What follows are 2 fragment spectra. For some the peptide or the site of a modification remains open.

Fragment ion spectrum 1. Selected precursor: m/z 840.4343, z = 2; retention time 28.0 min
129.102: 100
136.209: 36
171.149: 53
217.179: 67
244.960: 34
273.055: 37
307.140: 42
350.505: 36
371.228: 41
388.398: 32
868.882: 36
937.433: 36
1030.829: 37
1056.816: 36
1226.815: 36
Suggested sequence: KHQITHLEEKQC[+57.0215]K as its M+1 isotope (prob. 0.25) / KHQITHLEEKQ[+0.9840]C[+57.0215]K (prob. 0.15) / KHQ[+0.9840]ITHLEEKQC[+57.0215]K (prob. 0.10) / anything else (prob. 0.50)
The 1 Da shift has two readings: isotope or deamidation.
Precursor neutral mass: 1678.854 Da (M+1 peak)
Assigned peaks for the leading candidate:
129.102: 100 <y1-H2O>
136.209: 36 <?>
171.149: 53 <?>
217.179: 67 <?>
244.960: 34 <?>
273.055: 37 <?>
307.140: 42 <y2>
350.505: 36 <?>
371.228: 41 <?>
388.398: 32 <?>
868.882: 36 <?>
937.433: 36 <?>
1030.829: 37 <?>
1056.816: 36 <?>
1226.815: 36 <?>

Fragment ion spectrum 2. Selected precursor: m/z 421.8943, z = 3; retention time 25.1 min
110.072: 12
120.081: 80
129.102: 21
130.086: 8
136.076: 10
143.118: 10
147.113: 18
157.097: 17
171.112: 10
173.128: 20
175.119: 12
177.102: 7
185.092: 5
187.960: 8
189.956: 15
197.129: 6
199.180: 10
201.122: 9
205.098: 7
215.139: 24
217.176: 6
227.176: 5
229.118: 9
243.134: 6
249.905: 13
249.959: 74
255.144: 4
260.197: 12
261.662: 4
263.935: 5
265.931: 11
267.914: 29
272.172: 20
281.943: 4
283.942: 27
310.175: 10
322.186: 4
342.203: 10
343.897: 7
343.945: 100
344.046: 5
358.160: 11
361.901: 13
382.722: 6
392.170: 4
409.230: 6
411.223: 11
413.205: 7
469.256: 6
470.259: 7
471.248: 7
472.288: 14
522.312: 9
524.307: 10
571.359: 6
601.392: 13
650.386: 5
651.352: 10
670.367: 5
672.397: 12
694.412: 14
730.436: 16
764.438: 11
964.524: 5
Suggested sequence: SPSDILELHPR (prob. 0.90)
Modified residues: none | Molecular formula: C55H90N16O18 | Backbone bonds with an ion: 7 of 10 | Precursor neutral mass: 1262.661 Da | Specificity: one end was not made by the enzyme | Residues the ladder does not order: S1-P2, S3-I5
Assigned peaks:
110.072: 12 <immonium H>
120.081: 80 <?>
129.102: 21 <?>
130.086: 8 <?>
136.076: 10 <?>
143.118: 10 <?>
147.113: 18 <?>
157.097: 17 <a2>
171.112: 10 <?>
173.128: 20 <?>
175.119: 12 <y1>
177.102: 7 <?>
185.092: 5 <b2>
187.960: 8 <?>
189.956: 15 <?>
197.129: 6 <?>
199.180: 10 <?>
201.122: 9 <?>
205.098: 7 <?>
215.139: 24 <?>
217.176: 6 <?>
227.176: 5 <?>
229.118: 9 <?>
243.134: 6 <?>
249.905: 13 <?>
249.959: 74 <?>
255.144: 4 <y2-NH3>
260.197: 12 <?>
261.662: 4 <y4++>
263.935: 5 <?>
265.931: 11 <?>
267.914: 29 <?>
272.172: 20 <y2>
281.943: 4 <?>
283.942: 27 <?>
310.175: 10 <?>
322.186: 4 <?>
342.203: 10 <?>
343.897: 7 <?>
343.945: 100 <?>
344.046: 5 <?>
358.160: 11 <?>
361.901: 13 <?>
382.722: 6 <y6++>
392.170: 4 <?>
409.230: 6 <y3>
411.223: 11 <?>
413.205: 7 <?>
469.256: 6 <?>
470.259: 7 <?>
471.248: 7 <?>
472.288: 14 <?>
522.312: 9 <y4>
524.307: 10 <?>
571.359: 6 <?>
601.392: 13 <?>
650.386: 5 <?>
651.352: 10 <y5>
670.367: 5 <?>
672.397: 12 <?>
694.412: 14 <?>
730.436: 16 <?>
764.438: 11 <y6>
964.524: 5 <?>

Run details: Protease used: trypsin. The mass spectrometer used was Q Exactive HF, with HCD as the fragmentation method.